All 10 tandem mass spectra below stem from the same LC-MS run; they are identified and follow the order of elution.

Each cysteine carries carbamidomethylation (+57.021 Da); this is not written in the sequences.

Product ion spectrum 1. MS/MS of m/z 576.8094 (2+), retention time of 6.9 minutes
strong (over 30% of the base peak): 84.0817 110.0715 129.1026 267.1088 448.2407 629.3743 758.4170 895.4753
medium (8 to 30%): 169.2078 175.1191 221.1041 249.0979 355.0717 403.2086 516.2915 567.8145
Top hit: KEHELINNR (high, 99%)
Precursor error: -0.4 ppm
Cleavages seen: 6 of 8
Order not fixed by the main ion series: K1-E2
Fragment annotation: {"175.1191": "y1", "403.2086": "y3", "516.2915": "y4", "629.3743": "y5", "758.4170": "y6", "895.4753": "y7", "448.2407": "y7^2+", "249.0979": "internal EH-H2O", "267.1088": "internal EH", "84.0817": "imm K-NH3", "110.0715": "imm H"}

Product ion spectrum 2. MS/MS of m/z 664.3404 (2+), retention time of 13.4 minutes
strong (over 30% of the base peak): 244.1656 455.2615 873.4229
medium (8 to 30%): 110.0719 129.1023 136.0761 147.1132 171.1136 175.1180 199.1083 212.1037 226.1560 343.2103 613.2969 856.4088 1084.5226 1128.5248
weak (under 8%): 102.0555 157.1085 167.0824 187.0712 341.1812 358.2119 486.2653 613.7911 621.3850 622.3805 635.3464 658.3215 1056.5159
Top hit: RVICASADPNPK (fairly high, 90%)
Precursor error: -3.9 ppm
Cleavages seen: 4 of 11
Order not fixed by the main ion series: R1-D8
Fragment annotation: {"147.1132": "y1", "244.1656": "y2", "358.2119": "y3", "455.2615": "y4", "873.4229": "b8", "1084.5226": "b10", "129.1023": "y1-H2O", "226.1560": "y2-H2O", "341.1812": "y3-NH3", "187.0712": "internal AD", "212.1037": "internal PN"}

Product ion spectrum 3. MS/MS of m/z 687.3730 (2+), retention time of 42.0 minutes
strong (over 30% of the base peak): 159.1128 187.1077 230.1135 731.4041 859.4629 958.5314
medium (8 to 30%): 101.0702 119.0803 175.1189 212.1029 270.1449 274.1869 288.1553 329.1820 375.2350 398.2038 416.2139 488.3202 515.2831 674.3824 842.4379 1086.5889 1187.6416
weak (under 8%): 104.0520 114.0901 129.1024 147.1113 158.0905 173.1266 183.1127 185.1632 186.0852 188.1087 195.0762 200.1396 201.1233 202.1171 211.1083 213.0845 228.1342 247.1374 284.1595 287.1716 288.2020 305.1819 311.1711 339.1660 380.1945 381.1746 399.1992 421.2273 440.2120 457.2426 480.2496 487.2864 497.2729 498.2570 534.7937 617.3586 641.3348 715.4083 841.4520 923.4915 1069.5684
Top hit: SVTQVQGGELSLR (high, 99%)
Precursor error: +0.3 ppm
Cleavages seen: 11 of 12
Order not fixed by the main ion series: S1-V2
Fragment annotation: {"175.1189": "y1", "288.2020": "y2", "375.2350": "y3", "488.3202": "y4", "617.3586": "y5", "674.3824": "y6", "731.4041": "y7", "859.4629": "y8", "958.5314": "y9", "1086.5889": "y10", "1187.6416": "y11", "187.1077": "b2", "288.1553": "b3", "416.2139": "b4", "515.2831": "b5", "158.0905": "y1-NH3", "329.1820": "y6-NH3^2+", "841.4520": "y8-H2O", "842.4379": "y8-NH3", "421.2273": "y8-H2O^2+", "1069.5684": "y10-NH3", "534.7937": "y10-H2O^2+", "270.1449": "b3-H2O", "398.2038": "b4-H2O", "497.2729": "b5-H2O", "498.2570": "b5-NH3", "159.1128": "a2", "487.2864": "a5", "173.1266": "internal VT-CO", "183.1127": "internal VT-H2O", "186.0852": "internal QG", "200.1396": "internal QV-CO", "201.1233": "internal VT", "202.1171": "internal TQ-CO", "212.1029": "internal TQ-H2O", "228.1342": "internal QV", "230.1135": "internal TQ", "457.2426": "internal TQVQ", "101.0702": "imm Q", "188.1087": "b2 13C"}

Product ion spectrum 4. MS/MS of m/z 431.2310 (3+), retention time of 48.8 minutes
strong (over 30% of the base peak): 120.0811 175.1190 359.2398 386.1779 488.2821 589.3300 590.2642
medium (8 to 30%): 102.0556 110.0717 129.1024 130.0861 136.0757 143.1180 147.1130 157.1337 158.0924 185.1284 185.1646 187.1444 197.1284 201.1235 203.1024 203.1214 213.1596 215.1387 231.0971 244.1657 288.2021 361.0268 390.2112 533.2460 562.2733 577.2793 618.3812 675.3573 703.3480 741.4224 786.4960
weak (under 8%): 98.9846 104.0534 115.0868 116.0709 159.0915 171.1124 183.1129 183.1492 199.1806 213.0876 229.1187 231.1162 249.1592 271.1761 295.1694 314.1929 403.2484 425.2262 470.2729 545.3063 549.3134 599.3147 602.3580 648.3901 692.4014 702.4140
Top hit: RGGDFGLTEALR (high, 99%)
Precursor error: +2.4 ppm
Cleavages seen: 8 of 11
Order not fixed by the main ion series: R1-D4
Fragment annotation: {"175.1190": "y1", "288.2021": "y2", "359.2398": "y3", "488.2821": "y4", "589.3300": "y5", "295.1694": "y5^2+", "702.4140": "y6", "386.1779": "b4", "533.2460": "b5", "590.2642": "b6", "703.3480": "b7", "158.0924": "y1-NH3", "271.1761": "y2-NH3", "470.2729": "y4-H2O", "741.4224": "y7-H2O", "562.2733": "a6", "675.3573": "a7", "425.2262": "precursor-H2O^3+", "143.1180": "internal GL-CO", "157.1337": "internal AL-CO", "171.1124": "internal GL", "185.1284": "internal AL", "187.1444": "internal LT-CO", "197.1284": "internal LT-H2O", "203.1024": "internal TE-CO", "213.0876": "internal TE-H2O", "215.1387": "internal LT", "231.0971": "internal TE", "102.0556": "imm E", "120.0811": "imm F"}

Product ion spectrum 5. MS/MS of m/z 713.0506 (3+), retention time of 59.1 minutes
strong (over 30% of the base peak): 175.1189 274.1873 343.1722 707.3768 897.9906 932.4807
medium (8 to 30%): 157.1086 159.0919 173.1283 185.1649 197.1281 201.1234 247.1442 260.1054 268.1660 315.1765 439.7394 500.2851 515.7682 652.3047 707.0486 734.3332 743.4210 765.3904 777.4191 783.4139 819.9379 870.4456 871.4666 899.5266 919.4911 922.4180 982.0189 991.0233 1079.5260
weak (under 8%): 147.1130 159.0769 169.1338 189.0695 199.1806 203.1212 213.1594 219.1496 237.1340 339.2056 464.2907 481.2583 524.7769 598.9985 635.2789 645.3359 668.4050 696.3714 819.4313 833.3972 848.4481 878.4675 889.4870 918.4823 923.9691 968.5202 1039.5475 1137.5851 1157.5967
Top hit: RGEPPDLLTSALSSGRPEVR (fairly high, 90%)
Precursor error: +0.6 ppm
Cleavages seen: 9 of 19
Order not fixed by the main ion series: G2-E3, P4-D6, T9-A11, L12-R16, P17-E18
Fragment annotation: {"175.1189": "y1", "274.1873": "y2", "500.2851": "y4", "743.4210": "y14^2+", "897.9906": "y17^2+", "598.9985": "y17^3+", "991.0233": "y19^2+", "343.1722": "b3", "652.3047": "b6", "765.3904": "b7", "878.4675": "b8", "439.7394": "b8^2+", "1137.5851": "b11", "819.4313": "b16^2+", "932.4807": "b18^2+", "982.0189": "b19^2+", "157.1086": "y1-H2O", "696.3714": "y6-NH3", "783.4139": "y7-NH3", "870.4456": "y8-NH3", "889.4870": "y17-NH3^2+", "635.2789": "b6-NH3", "481.2583": "b9-H2O^2+", "524.7769": "b10-H2O^2+", "923.9691": "b18-NH3^2+", "315.1765": "a3", "707.0486": "precursor-H2O^3+", "707.3768": "precursor-NH3^3+", "159.0769": "internal SA", "173.1283": "internal LS-CO", "201.1234": "internal LS", "819.9379": "b16^2+ 13C"}

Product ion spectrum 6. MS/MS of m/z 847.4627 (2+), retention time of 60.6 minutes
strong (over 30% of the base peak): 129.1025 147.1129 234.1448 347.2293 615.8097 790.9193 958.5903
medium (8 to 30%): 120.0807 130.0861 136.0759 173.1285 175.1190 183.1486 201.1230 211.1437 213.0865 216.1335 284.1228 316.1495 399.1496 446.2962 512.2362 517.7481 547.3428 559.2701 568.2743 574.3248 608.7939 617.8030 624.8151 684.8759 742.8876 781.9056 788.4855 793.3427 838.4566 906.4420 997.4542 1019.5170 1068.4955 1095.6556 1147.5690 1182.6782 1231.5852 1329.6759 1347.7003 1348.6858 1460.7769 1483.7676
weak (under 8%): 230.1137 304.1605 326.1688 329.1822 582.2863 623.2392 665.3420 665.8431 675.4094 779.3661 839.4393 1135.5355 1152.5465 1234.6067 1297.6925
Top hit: IPDADSHGLLQTVISK (high, 99%)
Precursor error: +3.7 ppm
Cleavages seen: 15 of 15
Order not fixed by the main ion series: none
Fragment annotation: {"147.1129": "y1", "234.1448": "y2", "347.2293": "y3", "446.2962": "y4", "547.3428": "y5", "675.4094": "y6", "788.4855": "y7", "958.5903": "y9", "1095.6556": "y10", "1182.6782": "y11", "1297.6925": "y12", "684.8759": "y13^2+", "1483.7676": "y14", "790.9193": "y15^2+", "211.1437": "b2", "326.1688": "b3", "512.2362": "b5", "793.3427": "b8", "906.4420": "b9", "1019.5170": "b10", "1147.5690": "b11", "624.8151": "b12^2+", "1347.7003": "b13", "1460.7769": "b14", "129.1025": "y1-H2O", "130.0861": "y1-NH3", "216.1335": "y2-H2O", "781.9056": "y15-H2O^2+", "1231.5852": "b12-NH3", "615.8097": "b12-H2O^2+", "1329.6759": "b13-H2O", "665.3420": "b13-H2O^2+", "665.8431": "b13-NH3^2+", "183.1486": "a2", "838.4566": "precursor-H2O^2+", "173.1285": "internal TV-CO", "201.1230": "internal TV", "213.0865": "internal PD", "230.1137": "internal QT", "284.1228": "internal PDA", "329.1822": "internal QTV", "399.1496": "internal PDAD", "623.2392": "internal PDADSH"}

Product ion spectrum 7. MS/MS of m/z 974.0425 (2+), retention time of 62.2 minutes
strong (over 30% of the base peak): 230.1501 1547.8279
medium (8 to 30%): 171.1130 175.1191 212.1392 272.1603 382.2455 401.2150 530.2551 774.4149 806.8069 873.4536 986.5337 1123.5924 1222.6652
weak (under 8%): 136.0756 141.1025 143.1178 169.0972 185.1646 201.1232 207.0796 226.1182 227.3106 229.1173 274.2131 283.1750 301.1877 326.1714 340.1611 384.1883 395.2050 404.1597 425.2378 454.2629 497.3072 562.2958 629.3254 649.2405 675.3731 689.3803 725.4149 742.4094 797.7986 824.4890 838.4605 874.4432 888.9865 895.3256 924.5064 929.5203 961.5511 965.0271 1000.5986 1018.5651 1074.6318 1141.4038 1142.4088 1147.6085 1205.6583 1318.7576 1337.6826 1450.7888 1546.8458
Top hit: VATKPLDVHLMIVEPER (high, 99%)
Precursor error: +2.3 ppm
Cleavages seen: 15 of 16
Order not fixed by the main ion series: P15-E16
Fragment annotation: {"175.1191": "y1", "401.2150": "y3", "530.2551": "y4", "629.3254": "y5", "742.4094": "y6", "873.4536": "y7", "986.5337": "y8", "1123.5924": "y9", "562.2958": "y9^2+", "1222.6652": "y10", "1337.6826": "y11", "1450.7888": "y12", "1547.8279": "y13", "774.4149": "y13^2+", "838.4605": "y14^2+", "888.9865": "y15^2+", "924.5064": "y16^2+", "171.1130": "b2", "272.1603": "b3", "497.3072": "b5", "725.4149": "b7", "824.4890": "b8", "961.5511": "b9", "1074.6318": "b10", "1205.6583": "b11", "1318.7576": "b12", "384.1883": "y3-NH3", "382.2455": "b4-H2O", "143.1178": "a2", "965.0271": "precursor-H2O^2+", "201.1232": "internal LD-CO", "212.1392": "internal TK-H2O", "229.1173": "internal LD", "230.1501": "internal TK", "283.1750": "internal ATK-H2O", "301.1877": "internal ATK", "326.1714": "internal PLD", "425.2378": "internal PLDV", "454.2629": "internal KPLD"}

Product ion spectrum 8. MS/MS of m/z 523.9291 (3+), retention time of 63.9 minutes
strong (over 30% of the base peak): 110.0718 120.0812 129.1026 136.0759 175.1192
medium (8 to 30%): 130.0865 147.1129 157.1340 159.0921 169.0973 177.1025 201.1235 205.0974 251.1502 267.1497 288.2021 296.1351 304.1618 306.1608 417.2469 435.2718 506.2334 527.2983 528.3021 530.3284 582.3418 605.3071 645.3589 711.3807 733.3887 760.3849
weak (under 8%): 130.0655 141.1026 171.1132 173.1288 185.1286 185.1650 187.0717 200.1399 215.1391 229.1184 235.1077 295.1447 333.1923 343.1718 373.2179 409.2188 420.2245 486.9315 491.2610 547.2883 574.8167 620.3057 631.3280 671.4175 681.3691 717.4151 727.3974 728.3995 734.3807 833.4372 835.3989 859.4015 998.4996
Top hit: YSAHLTGEEFFLR (high, 99%)
Precursor error: +2.0 ppm
Cleavages seen: 6 of 12
Order not fixed by the main ion series: Y1-L5, T6-E8
Fragment annotation: {"175.1192": "y1", "288.2021": "y2", "435.2718": "y3", "582.3418": "y4", "711.3807": "y5", "998.4996": "y8", "859.4015": "b8", "547.2883": "y9-H2O^2+", "296.1351": "internal SAH", "409.2188": "internal SAHL", "110.0718": "imm H", "120.0812": "imm F", "136.0759": "imm Y"}

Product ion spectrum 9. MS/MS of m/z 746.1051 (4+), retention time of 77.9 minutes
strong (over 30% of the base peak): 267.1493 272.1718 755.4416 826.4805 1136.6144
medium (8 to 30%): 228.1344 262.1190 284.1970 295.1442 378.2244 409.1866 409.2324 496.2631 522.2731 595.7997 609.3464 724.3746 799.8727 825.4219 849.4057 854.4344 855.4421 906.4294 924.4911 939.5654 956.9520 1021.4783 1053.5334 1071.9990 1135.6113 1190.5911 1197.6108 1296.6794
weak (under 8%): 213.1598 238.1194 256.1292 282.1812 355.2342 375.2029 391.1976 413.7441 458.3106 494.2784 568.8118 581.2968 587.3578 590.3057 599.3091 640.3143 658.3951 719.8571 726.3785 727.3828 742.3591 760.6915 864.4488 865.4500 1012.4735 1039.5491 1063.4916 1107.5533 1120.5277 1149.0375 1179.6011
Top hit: FFNLYGPTETNVCTFHEVTDISPHR (high, 99%)
Precursor error: +3.3 ppm
Cleavages seen: 20 of 24
Order not fixed by the main ion series: T14-F15, P23-R25
Fragment annotation: {"409.2324": "y3", "496.2631": "y4", "609.3464": "y5", "724.3746": "y6", "825.4219": "y7", "924.4911": "y8", "1053.5334": "y9", "1190.5911": "y10", "595.7997": "y10^2+", "719.8571": "y12^2+", "799.8727": "y13^2+", "849.4057": "y14^2+", "906.4294": "y15^2+", "956.9520": "y16^2+", "1021.4783": "y17^2+", "1071.9990": "y18^2+", "1120.5277": "y19^2+", "1149.0375": "y20^2+", "295.1442": "b2", "409.1866": "b3", "522.2731": "b4", "742.3591": "b6", "1012.4735": "y17-H2O^2+", "1063.4916": "y18-NH3^2+", "267.1493": "a2", "494.2784": "a4", "238.1194": "internal GPT-H2O", "256.1292": "internal GPT", "375.2029": "internal FNL", "391.1976": "internal NLY"}
Likely interfering peptide: VLSVTHVDTSTGVLAPAEALVR/3 at m/z 745.75, with b2 213.1598, y4 458.3106, y7 755.4416, y8 826.4805, y9 939.5654, b10 1039.5491, b12 1197.6108, b13 1296.6794

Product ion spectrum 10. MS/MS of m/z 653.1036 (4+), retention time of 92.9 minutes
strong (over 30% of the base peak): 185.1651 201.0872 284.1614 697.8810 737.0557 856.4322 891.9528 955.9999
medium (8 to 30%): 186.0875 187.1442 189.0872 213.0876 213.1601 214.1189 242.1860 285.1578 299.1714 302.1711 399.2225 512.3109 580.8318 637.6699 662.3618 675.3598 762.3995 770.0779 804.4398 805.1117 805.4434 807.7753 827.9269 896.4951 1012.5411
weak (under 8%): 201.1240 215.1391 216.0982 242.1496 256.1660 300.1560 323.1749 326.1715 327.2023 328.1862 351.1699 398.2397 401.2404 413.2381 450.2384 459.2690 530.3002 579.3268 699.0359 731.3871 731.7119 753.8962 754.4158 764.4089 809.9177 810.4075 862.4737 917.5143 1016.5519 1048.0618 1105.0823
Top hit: STLVNALKAGMEAYSRLPQGALYR (high, 99%)
Precursor error: +2.2 ppm
Cleavages seen: 16 of 23
Order not fixed by the main ion series: S1-T2, S15-R16, P18-Q19, G20-R24
Fragment annotation: {"579.3268": "y5", "804.4398": "y7", "917.5143": "y8", "459.2690": "y8^2+", "580.8318": "y10^2+", "662.3618": "y11^2+", "697.8810": "y12^2+", "762.3995": "y13^2+", "827.9269": "y14^2+", "856.4322": "y15^2+", "891.9528": "y16^2+", "955.9999": "y17^2+", "637.6699": "y17^3+", "1012.5411": "y18^2+", "675.3598": "y18^3+", "1048.0618": "y19^2+", "699.0359": "y19^3+", "1105.0823": "y20^2+", "737.0557": "y20^3+", "770.0779": "y21^3+", "807.7753": "y22^3+", "189.0872": "b2", "302.1711": "b3", "401.2404": "b4", "753.8962": "y13-NH3^2+", "284.1614": "b3-H2O", "185.1651": "internal LV-CO", "186.0875": "internal NA", "187.1442": "internal TL-CO", "201.0872": "internal EA", "213.1601": "internal LV", "214.1189": "internal VN", "215.1391": "internal TL", "242.1496": "internal GAL", "242.1860": "internal LK", "285.1578": "internal VNA", "299.1714": "internal NAL", "327.2023": "internal LVN", "398.2397": "internal LVNA"}

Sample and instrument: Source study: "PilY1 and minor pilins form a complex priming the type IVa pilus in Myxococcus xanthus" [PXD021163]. The sample originates from Myxococcus xanthus DK 1622. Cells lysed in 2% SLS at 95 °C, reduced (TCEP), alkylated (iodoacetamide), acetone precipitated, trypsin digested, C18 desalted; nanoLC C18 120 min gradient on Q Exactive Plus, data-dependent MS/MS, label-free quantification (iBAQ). Conditions of this sample: strain: DK1622 derivative. Protease used: trypsin.